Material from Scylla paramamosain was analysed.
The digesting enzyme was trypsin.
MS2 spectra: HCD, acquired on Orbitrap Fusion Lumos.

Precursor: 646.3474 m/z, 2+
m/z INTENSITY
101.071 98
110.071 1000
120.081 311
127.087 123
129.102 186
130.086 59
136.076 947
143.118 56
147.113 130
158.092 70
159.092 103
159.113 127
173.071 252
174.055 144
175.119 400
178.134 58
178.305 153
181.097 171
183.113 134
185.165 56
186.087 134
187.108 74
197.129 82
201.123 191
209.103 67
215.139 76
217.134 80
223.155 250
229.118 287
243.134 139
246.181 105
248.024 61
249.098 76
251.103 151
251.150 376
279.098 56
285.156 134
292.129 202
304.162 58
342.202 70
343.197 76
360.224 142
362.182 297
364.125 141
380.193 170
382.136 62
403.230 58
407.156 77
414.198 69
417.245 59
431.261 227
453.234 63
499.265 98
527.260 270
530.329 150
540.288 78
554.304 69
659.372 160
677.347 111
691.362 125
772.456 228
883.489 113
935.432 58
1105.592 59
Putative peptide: LDYQLEVANVK (confident, 99%)
Modified residues: none | Formula: C58H94N14O19 | Calculated mass: 1290.6820 Da | Error: -1.3 ppm | Explained intensity: 34% | Cleavages seen: 8 of 10 | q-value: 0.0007 | From protein: ATP synthase subunit b (O3P69_016111, A0AAW0TA60) | Position in protein: 289-299 | Species: Scylla paramamosain | Measured neutral mass: 1290.680 Da
Assignments: immonium Q 101.071 | y1-H2O 129.102 | y1-NH3 130.086 | immonium Y 136.076 | y1 147.113 | a2 201.123 | b2 229.118 | y2 246.181 | internal-VAN 285.156 | internal-LEV 342.202 | y3-NH3 343.197 | y3 360.224 | internal-DYQ 407.156 | internal-EVAN 414.198 | y4 431.261 | y5 530.329 | y6 659.372 | y7 772.456 | y8-NH3 883.489